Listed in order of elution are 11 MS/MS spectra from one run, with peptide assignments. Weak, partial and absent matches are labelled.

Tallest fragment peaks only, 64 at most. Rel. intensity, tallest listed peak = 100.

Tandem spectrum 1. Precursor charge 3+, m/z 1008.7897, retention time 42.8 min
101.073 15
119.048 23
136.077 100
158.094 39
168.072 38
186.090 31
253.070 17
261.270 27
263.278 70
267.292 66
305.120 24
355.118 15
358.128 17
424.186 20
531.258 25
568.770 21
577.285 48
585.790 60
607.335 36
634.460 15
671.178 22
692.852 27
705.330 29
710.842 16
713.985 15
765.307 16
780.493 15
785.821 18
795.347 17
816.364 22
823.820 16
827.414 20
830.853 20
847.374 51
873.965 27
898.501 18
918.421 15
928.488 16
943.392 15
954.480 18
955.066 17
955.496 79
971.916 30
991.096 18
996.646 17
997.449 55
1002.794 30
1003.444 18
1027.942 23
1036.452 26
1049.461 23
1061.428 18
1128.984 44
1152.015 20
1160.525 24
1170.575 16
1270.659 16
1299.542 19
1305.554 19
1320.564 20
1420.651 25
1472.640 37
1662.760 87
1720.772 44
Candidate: (+304.21)-QSSYGQQSYSNQGQQNTESSGGQGGR
Confidence: 90%
Not ruled out: none
Formula: C114[13C]7H187N39[15N]2O50 | Share of listed intensity explained: 32% | Residues whose order the peaks leave open: Q1-S3, Y4-G5, Q7-S8, Y9-S10, N11-Q12, N16-E18, G21-R26
Ion assignments: 531.258 (y6); 705.330 (y8); 1049.461 (y11); 1305.554 (y13); 607.335 (b3); 827.414 (b5); 955.496 (b6); 1170.575 (b8); 1420.651 (b10); 1662.760 (b12); 158.094 (y1-NH3); 816.364 (y9-H2O); 1472.640 (y15-H2O); 1002.794 (precursor-H2O+++); 136.077 (imm Y)

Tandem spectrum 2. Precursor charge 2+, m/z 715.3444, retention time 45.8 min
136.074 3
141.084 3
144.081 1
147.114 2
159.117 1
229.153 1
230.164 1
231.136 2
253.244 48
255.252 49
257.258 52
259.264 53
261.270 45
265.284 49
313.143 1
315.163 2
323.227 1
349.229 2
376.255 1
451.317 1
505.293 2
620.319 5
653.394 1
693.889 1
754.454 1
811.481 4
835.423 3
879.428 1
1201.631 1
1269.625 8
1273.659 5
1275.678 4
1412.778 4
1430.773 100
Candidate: (+304.21)-YASAGDEAADR
Confidence: 60%
Not ruled out: none
Ion assignments: 136.074 (imm Y)

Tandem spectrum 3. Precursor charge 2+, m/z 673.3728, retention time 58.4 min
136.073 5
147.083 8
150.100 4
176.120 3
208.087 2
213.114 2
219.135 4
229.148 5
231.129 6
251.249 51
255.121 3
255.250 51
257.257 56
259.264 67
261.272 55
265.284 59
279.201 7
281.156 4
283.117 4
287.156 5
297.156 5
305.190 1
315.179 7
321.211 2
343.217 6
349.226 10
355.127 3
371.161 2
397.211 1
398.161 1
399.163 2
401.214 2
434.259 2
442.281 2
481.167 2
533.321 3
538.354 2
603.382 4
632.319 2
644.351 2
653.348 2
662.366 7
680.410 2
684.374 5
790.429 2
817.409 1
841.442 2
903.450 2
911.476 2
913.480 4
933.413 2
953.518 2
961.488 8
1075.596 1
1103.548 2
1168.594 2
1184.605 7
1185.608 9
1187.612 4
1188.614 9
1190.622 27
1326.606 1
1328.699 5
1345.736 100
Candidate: (+304.21)-EVEQNGIPR
Confidence: 90%
Not ruled out: none
Formula: C51[13C]7H97N15[15N]2O19 | Share of listed intensity explained: 19% | Taxon: Cricetulus griseus | Residues whose order the peaks leave open: I7-R9
Ion assignments: 442.281 (y4); 684.374 (y6); 434.259 (b1); 533.321 (b2); 662.366 (b3); 790.429 (b4); 961.488 (b6); 644.351 (b3-H2O); 1345.736 (precursor)

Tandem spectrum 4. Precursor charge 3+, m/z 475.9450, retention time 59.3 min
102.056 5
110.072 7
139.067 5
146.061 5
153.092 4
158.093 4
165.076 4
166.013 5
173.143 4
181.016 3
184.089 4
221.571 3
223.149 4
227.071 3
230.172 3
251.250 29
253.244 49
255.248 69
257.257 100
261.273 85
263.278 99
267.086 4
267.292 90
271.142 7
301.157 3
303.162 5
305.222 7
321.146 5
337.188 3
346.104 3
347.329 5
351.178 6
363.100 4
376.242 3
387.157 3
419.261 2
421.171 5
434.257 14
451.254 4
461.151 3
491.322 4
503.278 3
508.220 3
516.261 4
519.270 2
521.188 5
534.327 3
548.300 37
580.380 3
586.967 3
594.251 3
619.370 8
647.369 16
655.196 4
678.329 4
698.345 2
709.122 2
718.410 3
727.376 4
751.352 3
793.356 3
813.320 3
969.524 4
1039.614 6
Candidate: (+304.21)-ENVAEAGK(+304.21)
Confidence: 85%
Not ruled out: none
Formula: C49[13C]14H106N12[15N]4O20 | Share of listed intensity explained: 11% | Residues whose order the peaks leave open: E5-K8
Ion assignments: 434.257 (b1); 548.300 (b2); 647.369 (b3); 718.410 (b4); 491.322 (y2-NH3); 619.370 (a3); 102.056 (imm E)

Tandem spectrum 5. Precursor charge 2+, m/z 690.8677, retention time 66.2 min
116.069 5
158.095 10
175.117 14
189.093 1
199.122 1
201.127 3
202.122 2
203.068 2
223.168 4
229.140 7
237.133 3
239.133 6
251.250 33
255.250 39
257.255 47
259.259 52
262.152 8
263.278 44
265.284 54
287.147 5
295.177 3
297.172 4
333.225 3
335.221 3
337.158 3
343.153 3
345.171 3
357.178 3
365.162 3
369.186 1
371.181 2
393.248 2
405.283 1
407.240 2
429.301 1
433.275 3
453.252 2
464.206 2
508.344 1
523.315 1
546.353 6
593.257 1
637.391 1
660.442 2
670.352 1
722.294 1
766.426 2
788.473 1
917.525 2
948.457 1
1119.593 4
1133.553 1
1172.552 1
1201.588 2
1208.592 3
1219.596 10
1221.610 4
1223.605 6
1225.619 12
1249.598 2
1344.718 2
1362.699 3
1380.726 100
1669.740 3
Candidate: (+304.21)-QILEESDSR
Confidence: 90%
Not ruled out: none
Formula: C51[13C]7H98N14[15N]2O22 | Share of listed intensity explained: 28% | Residues whose order the peaks leave open: S6-D7
Ion assignments: 175.117 (y1); 262.152 (y2); 464.206 (y4); 593.257 (y5); 722.294 (y6); 948.457 (y8); 433.275 (b1); 546.353 (b2); 788.473 (b4); 917.525 (b5); 1119.593 (b7); 158.095 (y1-NH3); 405.283 (a1); 1380.726 (precursor)

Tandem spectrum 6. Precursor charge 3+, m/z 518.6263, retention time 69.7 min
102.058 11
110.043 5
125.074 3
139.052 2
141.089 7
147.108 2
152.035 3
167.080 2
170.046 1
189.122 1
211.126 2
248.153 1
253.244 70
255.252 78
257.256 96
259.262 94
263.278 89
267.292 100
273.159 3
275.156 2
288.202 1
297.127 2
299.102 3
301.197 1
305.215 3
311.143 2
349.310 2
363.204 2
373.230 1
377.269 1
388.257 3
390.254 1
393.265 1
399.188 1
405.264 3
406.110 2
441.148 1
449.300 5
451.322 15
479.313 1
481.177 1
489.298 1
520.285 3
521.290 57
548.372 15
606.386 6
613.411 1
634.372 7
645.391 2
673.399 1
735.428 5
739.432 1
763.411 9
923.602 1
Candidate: (+304.21)-TDLEENPK(+304.21)
Confidence: 90%
Not ruled out: none
Formula: C55[13C]14H114N12[15N]4O23 | Share of listed intensity explained: 15% | Residues whose order the peaks leave open: T1-D2, E5-N6
Ion assignments: 451.322 (y1); 548.372 (y2); 521.290 (b2); 634.372 (b3); 763.411 (b4); 645.391 (y3-NH3); 606.386 (a3); 305.215 (cleaved tag)

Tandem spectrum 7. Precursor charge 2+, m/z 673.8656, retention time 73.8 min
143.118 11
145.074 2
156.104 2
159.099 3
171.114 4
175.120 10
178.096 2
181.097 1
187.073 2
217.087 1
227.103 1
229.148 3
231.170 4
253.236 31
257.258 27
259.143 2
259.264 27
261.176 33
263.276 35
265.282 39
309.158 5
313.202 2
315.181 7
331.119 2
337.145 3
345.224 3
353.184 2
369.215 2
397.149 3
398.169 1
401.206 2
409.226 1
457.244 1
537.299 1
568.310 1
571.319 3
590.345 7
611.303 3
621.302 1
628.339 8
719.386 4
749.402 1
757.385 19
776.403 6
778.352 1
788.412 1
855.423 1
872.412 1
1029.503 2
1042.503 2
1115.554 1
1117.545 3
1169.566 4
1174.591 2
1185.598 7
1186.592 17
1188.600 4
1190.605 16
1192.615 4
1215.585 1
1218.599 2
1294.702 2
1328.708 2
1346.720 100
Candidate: (+304.21)-GIDEGPEGLR
Confidence: 90%
Not ruled out: none
Formula: C51[13C]7H96N14[15N]2O20 | Share of listed intensity explained: 33% | Residues whose order the peaks leave open: G1-I2, P6-E7, G8-L9
Ion assignments: 175.120 (y1); 345.224 (y3); 571.319 (y5); 628.339 (y6); 757.385 (y7); 872.412 (y8); 590.345 (b3); 719.386 (b4); 776.403 (b5); 457.244 (y4-NH3); 611.303 (y6-NH3); 1346.720 (precursor)

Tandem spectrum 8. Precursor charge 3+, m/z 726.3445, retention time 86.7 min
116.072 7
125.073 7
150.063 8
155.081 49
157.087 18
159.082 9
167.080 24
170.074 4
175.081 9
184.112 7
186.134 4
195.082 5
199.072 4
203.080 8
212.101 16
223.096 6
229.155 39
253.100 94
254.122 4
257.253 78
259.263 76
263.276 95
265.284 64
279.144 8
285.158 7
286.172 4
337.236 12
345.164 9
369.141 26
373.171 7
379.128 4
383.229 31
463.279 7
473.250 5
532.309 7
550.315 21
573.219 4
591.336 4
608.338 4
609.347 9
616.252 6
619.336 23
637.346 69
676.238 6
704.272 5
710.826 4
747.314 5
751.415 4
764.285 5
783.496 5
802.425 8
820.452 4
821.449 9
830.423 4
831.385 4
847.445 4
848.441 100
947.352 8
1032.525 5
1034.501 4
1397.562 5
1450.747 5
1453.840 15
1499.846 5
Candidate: (+304.21)-SASSPNPSSTEDSAGDPGPL
Confidence: 90%
Not ruled out: none
Formula: C83[13C]7H142N22[15N]2O38 | Share of listed intensity explained: 30% | Residues whose order the peaks leave open: S1-A2, P5-N6, P7-S8, S9-D16, P19-L20
Ion assignments: 229.155 (y2); 286.172 (y3); 383.229 (y4); 463.279 (b2); 550.315 (b3); 637.346 (b4); 848.441 (b6); 1032.525 (b8); 532.309 (b3-H2O); 619.336 (b4-H2O); 830.423 (b6-H2O); 609.347 (a4); 820.452 (a6); 373.171 (internal-PSST)

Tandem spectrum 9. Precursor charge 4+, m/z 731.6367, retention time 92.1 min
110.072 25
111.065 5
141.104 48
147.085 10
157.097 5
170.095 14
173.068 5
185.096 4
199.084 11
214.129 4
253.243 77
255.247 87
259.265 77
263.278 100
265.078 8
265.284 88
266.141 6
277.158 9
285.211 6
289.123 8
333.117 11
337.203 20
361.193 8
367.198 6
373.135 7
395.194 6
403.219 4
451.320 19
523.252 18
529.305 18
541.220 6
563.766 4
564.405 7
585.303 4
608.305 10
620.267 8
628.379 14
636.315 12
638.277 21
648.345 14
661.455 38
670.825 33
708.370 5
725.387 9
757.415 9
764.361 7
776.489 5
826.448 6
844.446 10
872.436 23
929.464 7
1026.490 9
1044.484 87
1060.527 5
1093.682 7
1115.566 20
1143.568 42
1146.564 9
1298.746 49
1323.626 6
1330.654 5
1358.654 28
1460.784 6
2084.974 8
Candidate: (+304.21)-SHVEDGDVAGSPAVPPAEQDPIK(+304.21)
Confidence: 99%
Not ruled out: none
Formula: C115[13C]14H205N29[15N]4O43 | Share of listed intensity explained: 41% | Residues whose order the peaks leave open: S1-H2, A9-G10, P12-V14, P15-Q19
Ion assignments: 451.320 (y1); 564.405 (y2); 661.455 (y3); 776.489 (y4); 1298.746 (y9); 529.305 (b2); 628.379 (b3); 757.415 (b4); 872.436 (b5); 929.464 (b6); 1044.484 (b7); 1143.568 (b8); 636.315 (b10++); 1358.654 (b11); 1026.490 (b7-H2O); 670.825 (b11-H2O++); 844.446 (a5); 1115.566 (a8); 1330.654 (a11); 373.135 (internal-EQD); 395.194 (internal-PPAE); 523.252 (internal-PPAEQ); 638.277 (internal-PPAEQD); 110.072 (imm H)

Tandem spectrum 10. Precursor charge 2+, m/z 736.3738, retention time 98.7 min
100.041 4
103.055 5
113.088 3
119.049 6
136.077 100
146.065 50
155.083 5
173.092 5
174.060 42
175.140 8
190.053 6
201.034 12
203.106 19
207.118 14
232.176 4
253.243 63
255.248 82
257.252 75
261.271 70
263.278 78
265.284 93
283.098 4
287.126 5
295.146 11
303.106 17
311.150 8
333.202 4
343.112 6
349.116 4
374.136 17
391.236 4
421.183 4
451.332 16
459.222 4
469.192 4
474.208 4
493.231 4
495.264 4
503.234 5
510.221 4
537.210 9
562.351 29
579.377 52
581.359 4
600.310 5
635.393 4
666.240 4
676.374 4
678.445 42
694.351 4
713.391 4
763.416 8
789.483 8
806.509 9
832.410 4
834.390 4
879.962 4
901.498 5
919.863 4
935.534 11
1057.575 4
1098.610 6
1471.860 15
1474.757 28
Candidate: (+42.01)-MEAYEQVQK(+304.21)
Confidence: 99%
Not ruled out: none
Formula: C58[13C]7H103N13[15N]2O21S | Share of listed intensity explained: 35% | Residues whose order the peaks leave open: Q8-K9
Ion assignments: 579.377 (y2); 678.445 (y3); 806.509 (y4); 935.534 (y5); 1098.610 (y6); 174.060 (b1); 303.106 (b2); 374.136 (b3); 537.210 (b4); 666.240 (b5); 562.351 (y2-NH3); 789.483 (y4-NH3); 146.065 (a1); 136.077 (imm Y)

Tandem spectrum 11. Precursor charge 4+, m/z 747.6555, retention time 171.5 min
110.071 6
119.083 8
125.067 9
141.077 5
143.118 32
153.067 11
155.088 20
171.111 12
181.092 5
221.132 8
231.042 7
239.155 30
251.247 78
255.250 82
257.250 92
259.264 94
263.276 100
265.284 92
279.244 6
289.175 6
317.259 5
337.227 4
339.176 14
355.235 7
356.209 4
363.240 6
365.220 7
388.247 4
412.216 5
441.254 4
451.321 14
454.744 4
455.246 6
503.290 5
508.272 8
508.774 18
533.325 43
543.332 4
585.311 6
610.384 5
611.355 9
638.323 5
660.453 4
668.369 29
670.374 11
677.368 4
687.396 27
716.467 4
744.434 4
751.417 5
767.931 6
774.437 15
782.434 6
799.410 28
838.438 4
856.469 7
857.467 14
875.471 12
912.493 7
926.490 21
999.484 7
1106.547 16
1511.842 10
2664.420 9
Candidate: (+304.21)-VEPGSTC(+57.02)AVFGLGGVGLAVIMGC(+57.02)K(+304.21)
Confidence: 90%
Not ruled out: none
Formula: C119[13C]14H221N29[15N]4O37S3 | Share of listed intensity explained: 19% | Residues whose order the peaks leave open: V1-E2, P3-G4, C7-A8, V9-V19
Ion assignments: 451.321 (y1); 611.355 (y2); 668.369 (y3); 799.410 (y4); 912.493 (y5); 533.325 (b2); 687.396 (b4); 774.437 (b5); 875.471 (b6); 1106.547 (b8); 857.467 (b6-H2O)

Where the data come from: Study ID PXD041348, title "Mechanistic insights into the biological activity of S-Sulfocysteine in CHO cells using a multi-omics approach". Derived from Cricetulus griseus. Recorded for this sample: run type: fraction series; strain: CHO-K1 GS; material: cells; extract: tryptic peptides, high pH reversed-phase fraction; fraction: fraction 1. Cleavage enzyme: trypsin. The spectra were recorded on timsTOF Pro.